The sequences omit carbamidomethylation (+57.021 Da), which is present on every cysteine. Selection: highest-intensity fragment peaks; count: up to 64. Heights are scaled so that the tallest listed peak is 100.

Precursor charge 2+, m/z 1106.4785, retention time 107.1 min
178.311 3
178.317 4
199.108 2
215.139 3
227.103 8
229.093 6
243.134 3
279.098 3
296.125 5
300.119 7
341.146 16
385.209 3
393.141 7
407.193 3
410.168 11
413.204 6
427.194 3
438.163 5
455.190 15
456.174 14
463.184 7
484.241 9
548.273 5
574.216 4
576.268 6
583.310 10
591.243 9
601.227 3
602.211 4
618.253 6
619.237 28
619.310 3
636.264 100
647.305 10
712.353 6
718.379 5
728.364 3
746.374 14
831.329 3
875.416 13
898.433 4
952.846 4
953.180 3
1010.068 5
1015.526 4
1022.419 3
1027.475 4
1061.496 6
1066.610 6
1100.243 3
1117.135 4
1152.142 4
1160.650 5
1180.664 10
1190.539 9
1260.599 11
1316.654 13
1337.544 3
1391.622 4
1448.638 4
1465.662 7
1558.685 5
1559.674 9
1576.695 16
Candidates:
  YPSDIAVEWESNGQPENNY	firm, 99%
Molecular formula: C97H134N24O36
Precursor mass error: +1.4 ppm
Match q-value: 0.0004
Assignments:
178.311 3 ?
178.317 4 ?
199.108 2 internal PE-CO
215.139 3 ?
227.103 8 internal PE
229.093 6 internal NN
243.134 3 ?
279.098 3 y2-NH3
296.125 5 y2
300.119 7 internal PSD
341.146 16 internal PEN
385.209 3 ?
393.141 7 y3-NH3
407.193 3 ?
410.168 11 y3
413.204 6 internal PSDI
427.194 3 ?
438.163 5 ?
455.190 15 internal PENN
456.174 14 ?
463.184 7 b4
484.241 9 internal PSDIA
548.273 5 a5
574.216 4 ?
576.268 6 b5
583.310 10 internal PSDIAV
591.243 9 ?
601.227 3 ?
602.211 4 ?
618.253 6 y5-H2O
619.237 28 y5-NH3
619.310 3 a6
636.264 100 y5
647.305 10 b6
712.353 6 ?
718.379 5 a7
728.364 3 b7-H2O
746.374 14 b7
831.329 3 ?
875.416 13 b8
898.433 4 ?
952.846 4 ?
953.180 3 ?
1010.068 5 ?
1015.526 4 ?
1022.419 3 y9
1027.475 4 ?
1061.496 6 b9
1066.610 6 ?
1100.243 3 ?
1117.135 4 ?
1152.142 4 ?
1160.650 5 ?
1180.664 10 ?
1190.539 9 b10
1260.599 11 ?
1316.654 13 ?
1337.544 3 y11
1391.622 4 b12
1448.638 4 b13
1465.662 7 ?
1558.685 5 b14-H2O
1559.674 9 b14-NH3
1576.695 16 b14

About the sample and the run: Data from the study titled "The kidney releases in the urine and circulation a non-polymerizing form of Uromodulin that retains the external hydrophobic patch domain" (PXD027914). The sample was obtained from Homo sapiens. Experimental condition: method: Orbitrap Fusion Lumos, chymotrypsin digest, EThcD. Proteins were cut into peptides with chymotrypsin. The fragments were produced by HCD.